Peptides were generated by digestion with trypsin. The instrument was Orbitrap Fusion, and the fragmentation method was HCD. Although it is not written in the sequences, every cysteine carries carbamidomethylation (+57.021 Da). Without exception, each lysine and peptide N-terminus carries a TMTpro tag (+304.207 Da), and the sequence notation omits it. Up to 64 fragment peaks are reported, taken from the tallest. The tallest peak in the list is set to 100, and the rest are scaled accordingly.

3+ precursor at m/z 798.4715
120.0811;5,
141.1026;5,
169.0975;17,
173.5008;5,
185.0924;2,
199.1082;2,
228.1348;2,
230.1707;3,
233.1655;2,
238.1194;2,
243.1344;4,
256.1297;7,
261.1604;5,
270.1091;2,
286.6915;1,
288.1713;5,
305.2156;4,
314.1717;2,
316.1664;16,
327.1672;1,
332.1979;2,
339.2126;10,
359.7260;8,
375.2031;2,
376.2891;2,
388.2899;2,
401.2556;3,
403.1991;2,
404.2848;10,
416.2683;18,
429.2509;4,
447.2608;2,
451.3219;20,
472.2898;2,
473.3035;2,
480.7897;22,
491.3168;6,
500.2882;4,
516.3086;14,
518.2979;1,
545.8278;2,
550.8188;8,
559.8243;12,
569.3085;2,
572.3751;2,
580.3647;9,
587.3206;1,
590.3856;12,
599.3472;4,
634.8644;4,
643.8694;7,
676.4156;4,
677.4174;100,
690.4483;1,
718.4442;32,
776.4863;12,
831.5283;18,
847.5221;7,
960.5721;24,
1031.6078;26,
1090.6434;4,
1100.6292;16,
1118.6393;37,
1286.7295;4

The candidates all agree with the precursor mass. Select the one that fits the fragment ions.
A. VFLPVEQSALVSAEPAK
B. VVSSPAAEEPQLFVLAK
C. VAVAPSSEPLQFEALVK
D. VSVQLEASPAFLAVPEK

Option: D; peptide: VSVQLEASPAFLAVPEK. b and y ions matched in the spectrum: 2 for A, 4 for B, 2 for C and 15 for D.

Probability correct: 99%
Identified fragments:
ion	m/z
y1	451.3219
y2	580.3647
y3	677.4174
y3++	339.2126
y4	776.4863
y5	847.5221
b1	404.2848
b2	491.3168
b3	590.3856
b4	718.4442
b5	831.5283
b6	960.5721
b7	1031.6078
b8	1118.6393
b10	1286.7295
y6-NH3++	472.2898
y7-NH3	1090.6434
y7-NH3++	545.8278
b2-H2O	473.3035
b3-H2O	572.3751
b8-H2O	1100.6292
a1	376.2891
a4	690.4483
int PA-CO	141.1026
int PA	169.0975
int SP	185.0924
int VQ	228.1348
int FL-CO	233.1655
int ASP-H2O	238.1194
int LE	243.1344
int ASP	256.1297
int FL	261.1604
int LEA	314.1717
int PAF	316.1664
int ASPA	327.1672
int AFL	332.1979
int SPAF	403.1991
int PAFL	429.2509
int PAFLA	500.2882
immonium F	120.0811
intact tag	305.2156